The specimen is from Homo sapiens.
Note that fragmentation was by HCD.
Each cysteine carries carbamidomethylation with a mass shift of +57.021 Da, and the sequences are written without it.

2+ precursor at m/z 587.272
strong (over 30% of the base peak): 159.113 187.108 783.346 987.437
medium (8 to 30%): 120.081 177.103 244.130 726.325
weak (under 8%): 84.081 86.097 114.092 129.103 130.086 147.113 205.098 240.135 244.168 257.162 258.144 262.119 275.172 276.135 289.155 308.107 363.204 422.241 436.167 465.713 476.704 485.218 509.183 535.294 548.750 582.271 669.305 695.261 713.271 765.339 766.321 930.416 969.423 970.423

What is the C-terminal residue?
Lysine [K].

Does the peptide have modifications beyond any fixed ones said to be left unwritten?
None.

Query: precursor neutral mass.
Neutral mass: 1172.529 Da; formula: (m/z − 1.00728) × 2.

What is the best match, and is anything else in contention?
SVGFGGSCFQK
Conf.: 0.99

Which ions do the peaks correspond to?
84.081 is immonium K-NH3 | 120.081 is immonium F | 129.103 is y1-H2O | 130.086 is y1-NH3 | 147.113 is y1 | 159.113 is a2 | 177.103 is int(GF-CO) | 187.108 is b2 | 205.098 is int(GF) | 244.130 is b3 | 257.162 is y2-H2O | 258.144 is y2-NH3 | 262.119 is int(GFG) | 275.172 is y2 | 276.135 is int(FQ) | 308.107 is int(CF) | 422.241 is y3 | 436.167 is int(CFQ) | 465.713 is y8++ | 485.218 is y9-H2O++ | 582.271 is y4 | 669.305 is y5 | 726.325 is y6 | 765.339 is y7-H2O | 766.321 is y7-NH3 | 783.346 is y7 | 930.416 is y8 | 969.423 is y9-H2O | 970.423 is y9-H2O M+1 | 987.437 is y9